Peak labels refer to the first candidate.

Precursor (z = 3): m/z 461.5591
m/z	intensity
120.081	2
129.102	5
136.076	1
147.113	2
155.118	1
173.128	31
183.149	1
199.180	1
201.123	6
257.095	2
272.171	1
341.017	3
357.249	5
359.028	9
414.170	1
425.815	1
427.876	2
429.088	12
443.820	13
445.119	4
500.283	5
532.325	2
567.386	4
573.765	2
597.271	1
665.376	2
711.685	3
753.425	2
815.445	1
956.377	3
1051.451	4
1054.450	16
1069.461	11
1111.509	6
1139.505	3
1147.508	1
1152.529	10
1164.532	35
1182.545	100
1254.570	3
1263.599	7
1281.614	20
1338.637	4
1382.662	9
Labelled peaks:
147.113: y1 +K
956.377: y8
1069.461: y9 +I
1182.545: y10 +I
1281.614: y11 +V
427.876: y11+++
201.123: b2 +TV
1139.505: b10
129.102: y1-H2O
1051.451: y9-H2O
1164.532: y10-H2O
1263.599: y11-H2O
173.128: a2
1111.509: a10
1382.662: precursor
Candidate: TVIIEQSWGSPK plus a calcium ion in place of two protons (+37.947 Da), site not determined [90%]
Species: Homo sapiens
Measured neutral mass: 1381.655 Da

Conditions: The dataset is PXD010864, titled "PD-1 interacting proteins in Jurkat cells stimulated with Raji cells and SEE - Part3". In terms of species, the sample is from Homo sapiens. Conditions of this sample: strain: Jurkat T cells with Raji B cells; material: cell lysate; extract: Strep-Tactin affinity purification of PD-1 complexes. Digestion protease: trypsin. The measurements were made on Orbitrap Fusion Lumos. Where isotope peaks gave a fragment's charge, it was converted to its singly charged m/z.